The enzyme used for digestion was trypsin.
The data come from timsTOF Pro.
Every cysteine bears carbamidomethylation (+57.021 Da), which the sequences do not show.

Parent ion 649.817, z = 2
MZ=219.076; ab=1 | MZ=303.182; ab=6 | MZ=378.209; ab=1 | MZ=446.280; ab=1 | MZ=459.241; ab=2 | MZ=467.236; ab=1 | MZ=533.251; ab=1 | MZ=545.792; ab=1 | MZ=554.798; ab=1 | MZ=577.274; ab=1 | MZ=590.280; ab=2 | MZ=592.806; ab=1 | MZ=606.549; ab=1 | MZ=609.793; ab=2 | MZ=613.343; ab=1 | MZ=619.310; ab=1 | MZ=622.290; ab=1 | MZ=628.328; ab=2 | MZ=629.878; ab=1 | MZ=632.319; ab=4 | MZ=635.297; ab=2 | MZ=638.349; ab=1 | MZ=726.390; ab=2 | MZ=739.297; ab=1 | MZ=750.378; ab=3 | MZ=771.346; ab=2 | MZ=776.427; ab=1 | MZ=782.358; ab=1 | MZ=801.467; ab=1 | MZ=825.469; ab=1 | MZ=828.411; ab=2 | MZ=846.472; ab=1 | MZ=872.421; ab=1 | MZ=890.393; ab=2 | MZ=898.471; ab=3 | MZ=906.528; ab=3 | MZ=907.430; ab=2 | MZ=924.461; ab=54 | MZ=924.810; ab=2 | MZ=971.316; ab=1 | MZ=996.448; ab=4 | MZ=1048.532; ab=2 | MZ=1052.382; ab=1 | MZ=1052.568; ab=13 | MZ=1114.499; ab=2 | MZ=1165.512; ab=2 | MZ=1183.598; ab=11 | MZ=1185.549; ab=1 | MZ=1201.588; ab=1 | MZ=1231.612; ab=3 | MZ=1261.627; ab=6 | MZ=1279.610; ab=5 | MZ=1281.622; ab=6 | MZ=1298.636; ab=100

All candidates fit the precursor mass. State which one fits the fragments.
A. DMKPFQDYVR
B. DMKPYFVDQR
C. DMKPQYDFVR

Best fit: B

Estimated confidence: secure, 99%
Assignments: 924.461: y7; 1052.568: y8; 1183.598: y9; 303.182: y2; 996.448: b8; 907.430: y7-NH3; 635.297: b5; 219.076: a2; 622.290: PYFVD internal; 782.358: b6